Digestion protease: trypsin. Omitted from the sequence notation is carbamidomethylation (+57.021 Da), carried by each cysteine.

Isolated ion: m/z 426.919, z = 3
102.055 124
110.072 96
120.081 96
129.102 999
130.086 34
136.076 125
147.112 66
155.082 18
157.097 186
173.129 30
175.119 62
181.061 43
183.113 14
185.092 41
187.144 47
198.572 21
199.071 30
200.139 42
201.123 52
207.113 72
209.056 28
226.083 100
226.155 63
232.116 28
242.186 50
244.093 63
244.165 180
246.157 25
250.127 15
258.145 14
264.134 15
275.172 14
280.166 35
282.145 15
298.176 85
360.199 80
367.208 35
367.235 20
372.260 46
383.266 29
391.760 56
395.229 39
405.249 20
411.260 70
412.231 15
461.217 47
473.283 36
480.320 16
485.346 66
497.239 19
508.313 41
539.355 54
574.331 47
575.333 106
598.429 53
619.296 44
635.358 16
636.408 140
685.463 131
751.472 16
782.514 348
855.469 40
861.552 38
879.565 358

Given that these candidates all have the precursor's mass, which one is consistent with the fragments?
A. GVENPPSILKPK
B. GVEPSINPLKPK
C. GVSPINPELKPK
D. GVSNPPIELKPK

A

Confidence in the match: 99%
Matched peaks: 147.112 = y1 +K, 244.165 = y2 +P, 372.260 = y3 +K, 485.346 = y4 +L, 598.429 = y5 +I, 685.463 = y6 +S, 782.514 = y7 +P, 391.760 = y7++, 879.565 = y8 +P, 157.097 = b2 +GV, 497.239 = b5 +ENP, 130.086 = y1-NH3, 226.155 = y2-H2O, 861.552 = y8-H2O, 129.102 = a2, 258.145 = a3, 173.129 = internal SI-CO, 183.113 = internal SI-H2O, 185.092 = internal PS, 201.123 = internal SI, 226.083 = internal EN-H2O, 242.186 = internal LK, 244.093 = internal EN, 264.134 = internal PPS-H2O, 280.166 = internal PSI-H2O, 282.145 = internal PPS, 298.176 = internal PSI, 395.229 = internal PPSI, 411.260 = internal PSIL, 508.313 = internal PPSIL, 539.355 = internal PSILK, 636.408 = internal PPSILK, 102.055 = Imm-E